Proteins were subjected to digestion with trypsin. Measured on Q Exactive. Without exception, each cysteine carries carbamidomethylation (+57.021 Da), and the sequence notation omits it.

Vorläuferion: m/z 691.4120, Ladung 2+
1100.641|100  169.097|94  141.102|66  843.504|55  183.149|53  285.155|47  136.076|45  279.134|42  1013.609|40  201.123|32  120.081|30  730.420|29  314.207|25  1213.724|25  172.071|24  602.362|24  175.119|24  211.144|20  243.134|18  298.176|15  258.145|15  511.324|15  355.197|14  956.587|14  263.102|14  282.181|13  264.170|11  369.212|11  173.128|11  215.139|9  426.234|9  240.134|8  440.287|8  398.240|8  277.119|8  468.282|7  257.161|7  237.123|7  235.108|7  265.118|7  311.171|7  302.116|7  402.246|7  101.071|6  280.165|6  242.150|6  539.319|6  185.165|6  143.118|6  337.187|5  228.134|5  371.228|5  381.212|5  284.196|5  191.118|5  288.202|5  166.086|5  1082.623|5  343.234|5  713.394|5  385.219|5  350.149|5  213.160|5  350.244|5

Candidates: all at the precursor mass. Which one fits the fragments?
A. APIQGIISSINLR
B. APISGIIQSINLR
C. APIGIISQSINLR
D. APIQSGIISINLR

B fits best.

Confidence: 99%
Fragment ions: 175.12 (y1 +R) | 288.20 (y2 +L) | 402.25 (y3 +N) | 602.36 (y5 +SI) | 730.42 (y6 +Q) | 843.50 (y7 +I) | 956.59 (y8 +I) | 1013.61 (y9 +G) | 1100.64 (y10 +S) | 1213.72 (y11 +I) | 169.10 (b2 +AP) | 282.18 (b3 +I) | 369.21 (b4 +S) | 426.23 (b5 +G) | 539.32 (b6 +I) | 385.22 (y3-NH3) | 713.39 (y6-NH3) | 1082.62 (y10-H2O) | 264.17 (b3-H2O) | 141.10 (a2) | 398.24 (a5) | 511.32 (a6) | 173.13 (int IS-CO) | 183.15 (int PI-CO) | 201.12 (int IS) | 211.14 (int PI) | 228.13 (int IN) | 240.13 (int ISG-H2O) | 242.15 (int IQ) | 258.15 (int ISG) | 280.17 (int PIS-H2O) | 284.20 (int GII) | 298.18 (int PIS) | 355.20 (int PISG) | 371.23 (int ISGI) | 468.28 (int PISGI) | 101.07 (Imm-Q)